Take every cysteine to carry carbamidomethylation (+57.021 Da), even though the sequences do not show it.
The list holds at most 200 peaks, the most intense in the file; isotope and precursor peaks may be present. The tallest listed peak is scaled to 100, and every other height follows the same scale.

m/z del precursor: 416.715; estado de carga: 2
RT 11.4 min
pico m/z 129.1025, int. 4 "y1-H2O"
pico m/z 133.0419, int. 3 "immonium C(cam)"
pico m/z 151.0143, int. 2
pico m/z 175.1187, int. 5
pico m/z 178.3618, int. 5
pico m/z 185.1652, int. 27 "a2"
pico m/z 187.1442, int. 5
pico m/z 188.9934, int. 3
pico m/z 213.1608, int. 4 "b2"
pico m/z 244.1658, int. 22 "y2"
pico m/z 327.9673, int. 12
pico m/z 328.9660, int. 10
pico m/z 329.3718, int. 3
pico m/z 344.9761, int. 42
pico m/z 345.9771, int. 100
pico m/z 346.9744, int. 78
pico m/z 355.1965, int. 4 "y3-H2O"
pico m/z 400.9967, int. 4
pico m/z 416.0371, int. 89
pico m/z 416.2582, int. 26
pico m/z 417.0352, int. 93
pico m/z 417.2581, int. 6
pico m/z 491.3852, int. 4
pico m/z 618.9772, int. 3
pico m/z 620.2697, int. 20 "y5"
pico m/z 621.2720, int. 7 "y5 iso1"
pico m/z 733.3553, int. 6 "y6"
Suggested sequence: VICSEPK
Match confidence: high
Modified residues: only the fixed ones
Molecular formula: C35H61N9O12S
Cleavages seen: 3 of 6
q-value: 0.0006
Protein: Large ribosomal subunit protein bL36A (rpmJ, P0A497)
Position in protein: 25-31
Protein's organism: Vibrio cholerae
Stretches of unproven order: C3-E5, P6-K7

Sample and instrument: The sample is from Vibrio cholerae O1 biovar El Tor str. N16961. Membrane fractions of Vibrio cholerae wild type, a glpG deletion mutant and an rssP insertion mutant were compared by label-free proteomics. The aim was to find proteins that need the rhomboid proteases GlpG or RssP for membrane localization. The protein sample was treated with trypsin for digestion. MS instrument: Orbitrap Fusion Lumos.